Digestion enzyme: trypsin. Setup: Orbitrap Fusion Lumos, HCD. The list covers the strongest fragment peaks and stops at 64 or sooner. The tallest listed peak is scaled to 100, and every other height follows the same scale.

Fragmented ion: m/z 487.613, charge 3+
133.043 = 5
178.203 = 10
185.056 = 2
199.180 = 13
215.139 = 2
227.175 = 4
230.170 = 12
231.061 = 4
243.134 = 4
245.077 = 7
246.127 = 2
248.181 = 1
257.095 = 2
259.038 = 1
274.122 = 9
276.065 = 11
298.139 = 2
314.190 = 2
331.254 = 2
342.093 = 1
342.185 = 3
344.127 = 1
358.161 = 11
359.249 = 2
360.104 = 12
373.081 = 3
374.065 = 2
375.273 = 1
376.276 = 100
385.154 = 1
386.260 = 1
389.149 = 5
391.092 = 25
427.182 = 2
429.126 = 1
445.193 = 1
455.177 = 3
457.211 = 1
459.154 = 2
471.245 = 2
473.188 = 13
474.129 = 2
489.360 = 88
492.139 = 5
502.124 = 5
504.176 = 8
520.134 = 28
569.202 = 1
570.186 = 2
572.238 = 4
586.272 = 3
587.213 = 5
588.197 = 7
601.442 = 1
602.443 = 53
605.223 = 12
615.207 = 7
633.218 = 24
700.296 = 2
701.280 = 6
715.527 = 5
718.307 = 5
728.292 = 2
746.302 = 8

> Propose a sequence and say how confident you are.
1. IC(cam)DDELILIK(tmt) (secure)

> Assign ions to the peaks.
133.04 = Imm-C(cam); 199.18 = internal-LI-CO; 215.14 = internal-EL-CO; 227.18 = internal-LI; 230.17 = intact tag; 231.06 = internal-DD; 243.13 = internal-EL; 245.08 = internal-DE; 246.13 = a2; 274.12 = b2; 276.07 = internal-C(cam)D; 342.09 = internal-DDE-H2O; 358.16 = internal-DEL; 359.25 = y1-NH3; 360.10 = internal-DDE; 376.28 = y1; 389.15 = b3; 391.09 = internal-C(cam)DD; 471.25 = internal-DELI; 473.19 = internal-DDEL; 489.36 = y2; 504.18 = b4; 520.13 = internal-C(cam)DDE; 602.44 = y3; 605.22 = a5; 615.21 = b5-H2O; 633.22 = b5; 715.53 = y4; 718.31 = a6; 728.29 = b6-H2O; 746.30 = b6

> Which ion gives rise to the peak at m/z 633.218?
m/z 633.218 represents b5, namely the first 5 residues (ICDDE), charge 1+.

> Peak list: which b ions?
b2, b3, b4, b5 and b6.

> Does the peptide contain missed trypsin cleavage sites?
No missed cleavages.

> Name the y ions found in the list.
y1, y2, y3 and y4.